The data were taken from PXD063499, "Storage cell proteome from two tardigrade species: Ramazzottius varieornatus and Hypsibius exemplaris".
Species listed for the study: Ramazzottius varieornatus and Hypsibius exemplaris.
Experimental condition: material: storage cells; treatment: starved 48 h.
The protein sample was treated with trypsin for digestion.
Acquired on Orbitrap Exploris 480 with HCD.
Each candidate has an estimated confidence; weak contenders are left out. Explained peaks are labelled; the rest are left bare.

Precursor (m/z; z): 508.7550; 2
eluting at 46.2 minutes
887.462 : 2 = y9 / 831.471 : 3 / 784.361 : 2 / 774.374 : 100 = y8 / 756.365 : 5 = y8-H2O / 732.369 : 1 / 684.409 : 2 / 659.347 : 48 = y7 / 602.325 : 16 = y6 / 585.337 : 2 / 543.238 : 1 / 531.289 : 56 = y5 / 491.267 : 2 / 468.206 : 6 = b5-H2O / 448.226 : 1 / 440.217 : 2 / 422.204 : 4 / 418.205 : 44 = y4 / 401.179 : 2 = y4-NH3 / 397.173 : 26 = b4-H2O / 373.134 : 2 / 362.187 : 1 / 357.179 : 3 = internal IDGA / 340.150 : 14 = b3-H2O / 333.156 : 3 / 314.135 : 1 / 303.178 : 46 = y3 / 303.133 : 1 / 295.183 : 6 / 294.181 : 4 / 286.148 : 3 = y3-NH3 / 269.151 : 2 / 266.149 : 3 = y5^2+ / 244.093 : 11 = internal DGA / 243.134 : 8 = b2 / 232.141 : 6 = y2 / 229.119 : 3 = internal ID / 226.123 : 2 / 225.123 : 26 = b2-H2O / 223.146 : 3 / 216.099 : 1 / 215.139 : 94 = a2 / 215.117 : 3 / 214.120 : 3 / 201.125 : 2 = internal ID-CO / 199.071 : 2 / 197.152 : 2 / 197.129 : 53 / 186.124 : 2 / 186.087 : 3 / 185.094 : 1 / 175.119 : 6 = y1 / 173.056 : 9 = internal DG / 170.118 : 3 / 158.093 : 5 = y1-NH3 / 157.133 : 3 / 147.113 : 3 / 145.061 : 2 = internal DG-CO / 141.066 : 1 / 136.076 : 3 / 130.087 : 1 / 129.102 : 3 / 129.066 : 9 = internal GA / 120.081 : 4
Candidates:
1. EIDGALDAGR, 0.99
Chemical formula: C41H69N13O17 | Calculated mass: 1015.4934 Da | Precursor mass error: +2.0 ppm | Intensity explained: 80% | From protein: Cytochrome P450 (RvY_15827-1, A0A1D1VXR2) | Residues: 332-341